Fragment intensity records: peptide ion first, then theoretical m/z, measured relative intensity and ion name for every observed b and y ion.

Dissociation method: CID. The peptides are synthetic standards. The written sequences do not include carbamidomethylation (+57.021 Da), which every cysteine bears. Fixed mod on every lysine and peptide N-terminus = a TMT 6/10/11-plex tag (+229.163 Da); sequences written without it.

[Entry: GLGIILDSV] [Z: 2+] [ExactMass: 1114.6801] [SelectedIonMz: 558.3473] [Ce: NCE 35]
205.12 229 y_2 / 320.15 292 y_3 / 400.28 104 b_2 / 433.23 313 y_4 / 457.30 146 b_3
546.31 479 y_5 / 570.38 604 b_4 / 659.40 21 y_6 / 683.47 1000 b_5 / 716.42 104 y_7
796.55 812 b_6 / 911.58 604 b_7 / 998.61 62 b_8
$$$$

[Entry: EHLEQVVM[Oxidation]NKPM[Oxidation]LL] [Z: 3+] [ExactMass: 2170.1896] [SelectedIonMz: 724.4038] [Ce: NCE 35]
245.19 30 y_2 / 359.21 10 b_1 / 433.73 70 b_5^2 / 483.27 80 b_6^2 / 489.27 230 y_4
496.27 10 b_2 / 532.80 80 b_7^2 / 554.31 10 y_7^2 / 603.84 30 y_8^2 / 606.32 100 b_8^2
609.36 20 b_3 / 653.38 10 y_9^2 / 663.34 50 b_9^2 / 738.40 20 b_4 / 841.97 1000 b_10^2
846.53 30 y_5 / 866.46 20 b_5 / 960.57 40 y_6 / 965.53 30 b_6 / 1064.59 20 b_7
1107.61 40 y_7 / 1206.68 10 y_8
$$$$

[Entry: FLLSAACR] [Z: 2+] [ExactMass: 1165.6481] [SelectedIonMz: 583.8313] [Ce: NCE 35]
175.12 110 y_1 / 335.15 40 y_2 / 377.24 690 b_1 / 406.19 90 y_3 / 477.22 150 y_4
490.32 790 b_2 / 564.26 670 y_5 / 603.41 530 b_3 / 677.34 760 y_6 / 690.44 370 b_4
761.48 500 b_5 / 790.42 1000 y_7 / 832.51 830 b_6 / 992.54 360 b_7
$$$$